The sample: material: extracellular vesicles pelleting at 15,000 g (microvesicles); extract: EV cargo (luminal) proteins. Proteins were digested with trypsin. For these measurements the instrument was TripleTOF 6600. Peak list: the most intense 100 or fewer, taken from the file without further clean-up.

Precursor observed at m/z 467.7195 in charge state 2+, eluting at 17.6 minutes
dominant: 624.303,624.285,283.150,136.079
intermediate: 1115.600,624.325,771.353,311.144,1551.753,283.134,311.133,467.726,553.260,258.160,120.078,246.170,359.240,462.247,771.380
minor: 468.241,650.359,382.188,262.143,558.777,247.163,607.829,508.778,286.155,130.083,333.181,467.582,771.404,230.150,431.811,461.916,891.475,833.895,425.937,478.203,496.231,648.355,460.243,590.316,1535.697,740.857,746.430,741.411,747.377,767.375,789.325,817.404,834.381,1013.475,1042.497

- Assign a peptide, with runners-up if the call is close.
  YFAGYADK
Match confidence: very high

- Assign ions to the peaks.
  262.14 [y2 +DK] | 333.18 [y3 +A] | 496.23 [y4 +Y] | 553.26 [y5 +G] | 624.30 [y6 +A] | 771.38 [y7 +F] | 311.14 [b2 +YF] | 382.19 [b3 +A] | 283.15 [a2] | 467.73 [precursor++] | 120.08 [imm. F] | 136.08 [imm. Y]

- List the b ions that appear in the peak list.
  b2 and b3.

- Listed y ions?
  y2, y3, y4, y5, y6 and y7.